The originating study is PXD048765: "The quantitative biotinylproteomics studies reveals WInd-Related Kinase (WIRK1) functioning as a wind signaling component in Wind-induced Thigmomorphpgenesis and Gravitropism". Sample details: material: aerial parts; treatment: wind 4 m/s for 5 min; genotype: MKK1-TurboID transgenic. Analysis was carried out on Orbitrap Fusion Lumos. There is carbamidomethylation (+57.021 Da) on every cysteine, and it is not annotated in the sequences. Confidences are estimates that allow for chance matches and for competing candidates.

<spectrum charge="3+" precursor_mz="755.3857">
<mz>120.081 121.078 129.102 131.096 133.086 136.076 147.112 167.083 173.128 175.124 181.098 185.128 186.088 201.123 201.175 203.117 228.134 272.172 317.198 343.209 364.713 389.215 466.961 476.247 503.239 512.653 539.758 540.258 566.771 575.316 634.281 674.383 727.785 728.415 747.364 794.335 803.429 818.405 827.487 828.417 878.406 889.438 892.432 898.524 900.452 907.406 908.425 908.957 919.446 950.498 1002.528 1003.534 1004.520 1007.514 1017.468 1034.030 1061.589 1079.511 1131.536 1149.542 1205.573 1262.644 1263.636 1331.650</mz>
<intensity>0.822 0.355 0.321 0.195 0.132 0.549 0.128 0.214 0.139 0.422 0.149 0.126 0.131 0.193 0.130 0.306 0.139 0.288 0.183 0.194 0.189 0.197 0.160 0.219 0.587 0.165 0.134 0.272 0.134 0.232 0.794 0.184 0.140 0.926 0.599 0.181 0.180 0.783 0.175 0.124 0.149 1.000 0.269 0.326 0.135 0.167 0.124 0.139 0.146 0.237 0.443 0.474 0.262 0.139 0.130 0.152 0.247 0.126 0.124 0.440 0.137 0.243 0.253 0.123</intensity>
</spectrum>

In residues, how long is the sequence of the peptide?
21 amino acid residues.

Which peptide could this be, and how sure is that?
1) EDKATVFATDAILAALMCAPR (99%)

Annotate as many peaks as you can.
F immonium at 120.081, TV-CO internal at 173.128, AI internal at 185.128, TV internal at 201.123, y2 at 272.172, y3 at 343.209, y4 at 503.239, b10++ at 539.758, b11-NH3++ at 566.771, y5 at 634.281, y6 at 747.364, y7 at 818.405, y8 at 889.438, y9 at 1002.528, y9 isotope at 1003.534, y9 2nd isotope at 1004.520, b11-H2O at 1131.536, b11 at 1149.542, b12 at 1262.644, b12 isotope at 1263.636

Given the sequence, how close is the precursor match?
Theoretical m/z = 755.3853, thus error = +0.5 ppm.

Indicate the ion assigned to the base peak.
The signal at m/z 889.438 corresponds to y8, namely the last 8 residues (AALMCAPR), charge 1+.